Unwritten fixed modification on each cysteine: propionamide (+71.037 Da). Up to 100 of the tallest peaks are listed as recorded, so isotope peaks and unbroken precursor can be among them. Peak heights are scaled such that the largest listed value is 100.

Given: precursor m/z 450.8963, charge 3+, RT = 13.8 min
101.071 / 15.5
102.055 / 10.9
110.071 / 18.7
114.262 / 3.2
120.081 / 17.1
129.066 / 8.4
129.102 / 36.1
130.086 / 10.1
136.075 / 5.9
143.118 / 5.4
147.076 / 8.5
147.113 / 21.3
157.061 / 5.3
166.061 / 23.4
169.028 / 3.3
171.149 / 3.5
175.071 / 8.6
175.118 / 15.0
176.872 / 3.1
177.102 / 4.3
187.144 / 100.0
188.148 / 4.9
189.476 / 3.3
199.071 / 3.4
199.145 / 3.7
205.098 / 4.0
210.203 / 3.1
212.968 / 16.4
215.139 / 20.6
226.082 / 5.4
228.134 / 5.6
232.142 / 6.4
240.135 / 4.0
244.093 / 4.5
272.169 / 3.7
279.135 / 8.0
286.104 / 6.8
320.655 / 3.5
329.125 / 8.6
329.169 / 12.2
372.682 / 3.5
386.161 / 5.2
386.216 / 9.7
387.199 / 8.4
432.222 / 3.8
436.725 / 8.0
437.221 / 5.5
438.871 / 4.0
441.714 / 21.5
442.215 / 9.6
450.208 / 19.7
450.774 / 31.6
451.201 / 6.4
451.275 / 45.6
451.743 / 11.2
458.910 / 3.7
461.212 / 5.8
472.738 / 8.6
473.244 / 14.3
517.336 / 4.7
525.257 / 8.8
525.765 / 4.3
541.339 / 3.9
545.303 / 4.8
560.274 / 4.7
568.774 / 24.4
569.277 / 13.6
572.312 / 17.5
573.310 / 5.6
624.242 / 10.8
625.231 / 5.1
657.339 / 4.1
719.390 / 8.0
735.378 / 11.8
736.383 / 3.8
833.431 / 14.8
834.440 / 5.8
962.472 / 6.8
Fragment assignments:
- a2, 187.14
- y1-H2O, 129.10
- y10(2+), 568.77
- y1, 147.11
- b2, 215.14
- y7, 833.43
- y10(2+) isotope, 569.28
- immonium E, 102.06
- y1-NH3, 130.09
- y9(2+), 525.26
- y8-H2O(2+), 472.74
- y6, 719.39
- y8, 962.47
- y7 isotope, 834.44
- a2 isotope, 188.15
- y4, 517.34
What it could be:
* TLSSENSDEKLK [99%]
Modifications: none
Formula: C55H95N15O24
Mass error: -0.3 ppm
Matched intensity: 35%
Protein match: Melanoma inhibitory activity protein 2 (MIA2, A0A3Q1LM15)
Taxon: Bos taurus

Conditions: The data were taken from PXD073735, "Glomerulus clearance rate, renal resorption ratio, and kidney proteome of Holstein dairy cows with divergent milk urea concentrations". The sample was obtained from Bos taurus. Conditions of this sample: strain: German Holstein; material: kidney cortex and medulla; medium: total mixed ration, 15% crude protein. The enzyme used for digestion was trypsin. Instrument: Q Exactive HF.